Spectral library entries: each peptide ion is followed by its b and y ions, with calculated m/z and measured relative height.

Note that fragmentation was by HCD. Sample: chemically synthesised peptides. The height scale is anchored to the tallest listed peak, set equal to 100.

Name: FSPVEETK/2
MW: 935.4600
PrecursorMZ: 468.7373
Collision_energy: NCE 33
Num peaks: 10
147.113 74 y1
235.108 33 b2
248.160 24 y2
351.687 100 y6++
377.203 14 y3
395.203 11 y7++
506.246 45 y4
605.314 56 y5
702.367 90 y6
789.399 22 y7

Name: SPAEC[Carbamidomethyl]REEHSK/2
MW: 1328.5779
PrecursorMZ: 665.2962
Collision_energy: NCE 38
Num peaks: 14
147.113 19 y1
185.092 60 b2
234.145 63 y2
256.129 37 b3
371.204 20 y3
480.198 14 b8++
548.727 62 b9++
592.243 41 b10++
621.780 50 y10++
830.346 18 b7
959.389 100 b8
1074.463 41 y8
1096.448 40 b9
1145.500 30 y9

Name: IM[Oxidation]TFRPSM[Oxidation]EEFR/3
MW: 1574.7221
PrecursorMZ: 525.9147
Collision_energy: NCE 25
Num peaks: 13
261.127 10 b2
322.187 5 y2
333.176 1 b5++
362.174 1 b3
451.230 1 y3
456.200 1 y7++
534.251 2 y8++
580.273 1 y4
607.785 10 y9++
627.778 1 b10++
658.309 100 y10++
731.826 45 y11++
911.393 1 y7

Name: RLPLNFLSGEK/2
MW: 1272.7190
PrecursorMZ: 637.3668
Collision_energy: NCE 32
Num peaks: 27
147.113 100 y1
270.192 35 b2
276.155 23 y2
297.690 5 b5++
333.177 69 y3
367.245 2 b3
371.224 20 b6++
420.209 100 y4
427.766 7 b7++
471.282 9 b8++
480.329 19 b4
499.793 2 b9++
502.774 8 y9++
533.293 24 y5
559.316 2 y10++
564.314 2 b10++
594.372 70 b5
680.361 14 y6
741.441 78 b6
794.404 11 y7
854.525 62 b7
907.488 4 y8
941.557 38 b8
998.578 43 b9
1004.541 28 y9
1117.625 10 y10
1127.621 70 b10

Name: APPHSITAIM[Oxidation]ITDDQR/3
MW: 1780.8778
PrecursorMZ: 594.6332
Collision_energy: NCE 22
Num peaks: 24
169.097 4 b2
175.119 4 y1
303.178 18 y2
352.690 4 b7++
374.185 12 y6++
388.208 10 b8++
418.204 4 y3
444.751 30 b9++
447.703 32 y7++
504.245 25 y8++
518.268 100 b10++
533.231 24 y4
574.810 20 b11++
603.325 4 b6
625.334 19 b12++
634.279 91 y5
704.373 14 b7
740.361 6 b14++
747.363 81 y6
775.410 46 b8
807.401 15 y14++
888.494 45 b9
894.399 55 y7
1035.529 24 b10

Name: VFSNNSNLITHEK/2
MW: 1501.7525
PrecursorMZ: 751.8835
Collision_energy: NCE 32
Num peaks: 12
147.113 75 y1
247.144 55 b2
413.214 50 y3
514.262 100 y4
627.346 41 y5
628.815 34 y11++
740.430 23 y6
854.473 32 y7
941.505 46 y8
1055.548 29 y9
1169.591 42 y10
1256.623 85 y11

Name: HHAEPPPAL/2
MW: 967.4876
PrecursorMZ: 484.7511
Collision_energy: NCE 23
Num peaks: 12
132.102 15 y1
286.632 26 b5++
300.192 24 y3
335.159 100 b6++
383.685 53 b7++
397.245 11 y4
419.204 36 b8++
475.205 42 b4
494.297 52 y5
572.258 27 b5
669.310 22 b6
837.400 31 b8

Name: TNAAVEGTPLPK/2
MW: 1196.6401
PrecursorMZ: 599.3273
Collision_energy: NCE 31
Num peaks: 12
147.113 51 y1
216.098 90 b2
244.166 80 y2
287.135 90 b3
358.172 38 b4
454.302 30 y4
457.241 17 b5
612.372 48 y6
741.414 100 y7
840.483 95 y8
911.520 53 y9
982.557 51 y10

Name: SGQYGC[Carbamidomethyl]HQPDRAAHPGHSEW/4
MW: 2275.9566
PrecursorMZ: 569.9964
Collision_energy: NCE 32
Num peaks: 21
145.061 94 b2
205.097 89 y1
273.119 62 b3
356.656 46 y6++
421.172 11 y3
508.206 43 b9++
522.560 10 b14+++
542.250 43 y14+++
558.231 15 y4
595.594 18 y15+++
614.601 37 y16+++
668.955 98 y17+++
680.313 72 y12++
691.630 15 b19+++
712.305 100 y6
714.807 32 b13++
783.337 49 b14++
812.872 17 y14++
860.374 14 b16++
892.887 12 y15++
921.398 32 y16++

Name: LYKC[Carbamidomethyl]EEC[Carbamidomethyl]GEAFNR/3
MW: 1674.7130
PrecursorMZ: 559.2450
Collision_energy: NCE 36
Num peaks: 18
175.119 32 y1
218.619 4 y3++
277.155 4 b2
289.162 21 y2
436.230 46 y3
507.267 100 y4
565.280 4 b4
636.310 28 y5
693.331 80 y6
694.323 32 b5
700.290 20 y11++
781.822 8 y12++
823.365 8 b6
853.362 43 y7
982.405 16 y8
983.396 9 b7
1111.447 28 y9
1271.478 42 y10

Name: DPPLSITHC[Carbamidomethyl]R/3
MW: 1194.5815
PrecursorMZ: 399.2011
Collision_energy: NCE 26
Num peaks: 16
175.119 3 y1
213.087 14 b2
236.608 3 y3++
287.132 3 y4++
310.140 2 b3
335.150 6 y2
343.674 2 y5++
387.190 18 y6++
443.732 17 y7++
472.209 9 y3
492.258 100 y8++
540.785 3 y9++
573.256 22 y4
686.340 9 y5
773.372 49 y6
886.456 11 y7